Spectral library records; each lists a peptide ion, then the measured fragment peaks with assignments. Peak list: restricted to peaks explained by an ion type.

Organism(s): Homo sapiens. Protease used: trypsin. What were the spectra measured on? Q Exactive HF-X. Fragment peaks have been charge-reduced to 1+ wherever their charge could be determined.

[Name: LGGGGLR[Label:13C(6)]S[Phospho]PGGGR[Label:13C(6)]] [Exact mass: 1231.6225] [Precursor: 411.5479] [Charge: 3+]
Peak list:
(1021.568 1.00) "y12-H3PO4"
(449.256 0.31) "y5"
(1119.546 0.26) "y12"
(964.547 0.24) "y11-H3PO4"
(1062.527 0.08) "y11"
(907.524 0.03) "y10-H3PO4"
(518.281 0.03) "y6-H3PO4"
(425.757 0.02) "y9-H3PO4^2"
(295.183 0.02) "y3"
(1101.535 0.02) "y12-H2O"
(522.763 0.02) "y11-H2O^2"
(432.230 0.01) "y5-NH3"
(352.202 0.01) "y4"
(598.244 0.01) "y6-H2O"
(221.134 0.01) "y2-NH3"
$$$$
Assignment confidence: high